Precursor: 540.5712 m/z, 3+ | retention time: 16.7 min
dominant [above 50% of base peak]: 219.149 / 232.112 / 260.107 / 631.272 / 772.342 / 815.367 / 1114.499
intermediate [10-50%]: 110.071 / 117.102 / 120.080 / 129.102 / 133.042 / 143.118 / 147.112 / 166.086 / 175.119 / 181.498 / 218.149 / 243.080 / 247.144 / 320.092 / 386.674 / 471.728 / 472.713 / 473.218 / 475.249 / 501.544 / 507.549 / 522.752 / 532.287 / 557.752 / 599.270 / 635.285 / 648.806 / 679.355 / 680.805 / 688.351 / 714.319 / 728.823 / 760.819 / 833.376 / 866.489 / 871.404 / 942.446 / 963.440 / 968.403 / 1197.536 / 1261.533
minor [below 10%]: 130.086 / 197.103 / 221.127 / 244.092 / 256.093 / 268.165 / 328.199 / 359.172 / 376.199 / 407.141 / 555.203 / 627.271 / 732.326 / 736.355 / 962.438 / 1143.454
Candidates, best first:
1. VC[Carbamidomethyl]VM[Oxidation]GDAVHC[Carbamidomethyl]EQAK | 99%
Mods: carbamidomethylation on C2, oxidation on M4 and carbamidomethylation on C10; Precursor mass error: +1.0 ppm; Intensity explained: 56%; Source protein: Ribosomal protein (RPL10A, A0A125YJN7); Protein's organism: Toxoplasma gondii; Neutral mass: 1618.692 Da; Residues the ladder does not order: G5-D6, E11-Q12
Ion assignments:
772.342,y6
232.112,a2
260.107,b2
631.272,y11²⁺
1114.499,y10
599.270,y11-CH4SO²⁺
557.752,y10²⁺
680.805,y12²⁺
635.285,y5
648.806,y12-CH4SO²⁺
760.819,y13²⁺
386.674,y6²⁺
942.446,y8
507.549,y13³⁺
871.404,y7
728.823,y13-CH4SO²⁺
129.102,y1-H2O
218.149,y2
1261.533,y11
110.071,imm H
133.042,imm C(cam)
147.112,y1
1197.536,y11-CH4SO
475.249,y4
320.092,internal-M[Oxidation]GD
471.728,y8²⁺
130.086,y1-NH3
244.092,internal-GDA
328.199,y3-H2O
359.172,b3
407.141,internal-C[Carbamidomethyl]VM[Oxidation]

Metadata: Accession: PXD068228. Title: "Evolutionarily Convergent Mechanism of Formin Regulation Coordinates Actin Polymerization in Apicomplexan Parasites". Biological source: Toxoplasma gondii ME49. Conditions of this sample: strain: ME49; extract: in-gel tryptic digest. Proteolysis: trypsin. Instrument | Orbitrap Eclipse.